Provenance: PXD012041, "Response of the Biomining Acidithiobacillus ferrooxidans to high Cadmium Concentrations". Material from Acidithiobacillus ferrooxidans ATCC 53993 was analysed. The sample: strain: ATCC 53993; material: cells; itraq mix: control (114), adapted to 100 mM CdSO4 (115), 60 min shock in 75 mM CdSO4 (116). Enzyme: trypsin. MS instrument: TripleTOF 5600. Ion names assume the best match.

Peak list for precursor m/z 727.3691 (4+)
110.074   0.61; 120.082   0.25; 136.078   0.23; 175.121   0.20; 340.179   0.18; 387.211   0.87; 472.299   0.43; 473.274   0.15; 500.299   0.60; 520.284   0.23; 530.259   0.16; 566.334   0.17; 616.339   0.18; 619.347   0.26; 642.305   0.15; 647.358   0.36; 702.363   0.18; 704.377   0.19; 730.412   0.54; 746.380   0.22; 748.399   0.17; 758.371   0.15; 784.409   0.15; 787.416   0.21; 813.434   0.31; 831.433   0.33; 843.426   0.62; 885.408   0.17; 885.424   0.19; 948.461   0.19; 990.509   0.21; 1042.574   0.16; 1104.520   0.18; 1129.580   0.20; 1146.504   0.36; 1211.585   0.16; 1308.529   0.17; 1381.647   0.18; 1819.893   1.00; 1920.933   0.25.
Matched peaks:
- 110.074: H immonium
- 120.082: F immonium
- 175.121: y1
- 387.211: b3
- 472.299: a4
- 500.299: b4
- 520.284: y4
- 647.358: b5
- 730.412: b6-H2O
- 746.380: y6
- 748.399: b6
- 831.433: b7-H2O
- 843.426: y7
- 990.509: y8
- 1129.580: b20 2+
- 1819.893: y16
- 1920.933: y17
Candidates, best first:
1. [iTRAQ4plex]-AGNIFTTHTPVSAGFDRFPPELMTR - high
Elemental formula: C128[13C]3H200N35[15N]O37S; Error: -6.7 ppm; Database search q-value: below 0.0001; Protein match: Alpha-glucan family phosphorylase (DN052_00435, A0A2W1KGM1); Protein positions: 305-329; Protein's organism: Acidithiobacillus ferrooxidans; Stretches of unproven order: A1-N3, T7-H8, P10-R17, L22-T24